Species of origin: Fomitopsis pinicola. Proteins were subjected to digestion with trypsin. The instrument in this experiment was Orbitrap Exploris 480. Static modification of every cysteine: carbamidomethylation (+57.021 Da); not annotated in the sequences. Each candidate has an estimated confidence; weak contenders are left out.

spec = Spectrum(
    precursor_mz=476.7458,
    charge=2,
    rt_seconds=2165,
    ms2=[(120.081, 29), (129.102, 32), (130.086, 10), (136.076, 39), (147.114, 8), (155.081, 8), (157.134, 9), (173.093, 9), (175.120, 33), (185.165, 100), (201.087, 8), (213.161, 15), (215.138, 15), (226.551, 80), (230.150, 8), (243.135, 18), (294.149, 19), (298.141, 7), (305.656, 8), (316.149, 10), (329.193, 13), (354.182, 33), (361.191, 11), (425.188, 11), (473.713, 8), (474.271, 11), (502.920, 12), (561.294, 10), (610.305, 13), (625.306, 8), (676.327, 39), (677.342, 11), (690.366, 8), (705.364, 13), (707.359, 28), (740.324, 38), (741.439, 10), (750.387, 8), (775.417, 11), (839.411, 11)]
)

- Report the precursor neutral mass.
  With 1.00728 as the proton mass, (m/z − 1.00728) × 2 = 951.477 Da.

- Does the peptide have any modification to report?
  Yes. Modification list: oxidation on M7.

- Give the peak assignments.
  147.114 is y1 +K; 294.149 is y2 +M(ox); 425.188 is y3 +M; 625.306 is y5 +SL; 740.324 is y6 +D; 839.411 is y7 +V; 213.161 is b2 +LV; 129.102 is y1-H2O; 130.086 is y1-NH3; 230.150 is y2-CH4SO; 361.191 is y3-CH4SO; 185.165 is a2; 298.141 is int. DSL-H2O; 316.149 is int. DSL

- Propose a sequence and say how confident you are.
    LVDSLMM(ox)K, probability 95%

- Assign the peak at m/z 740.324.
  m/z 740.324 is y6: the last 6 residues (DSLMMK), charge 1+.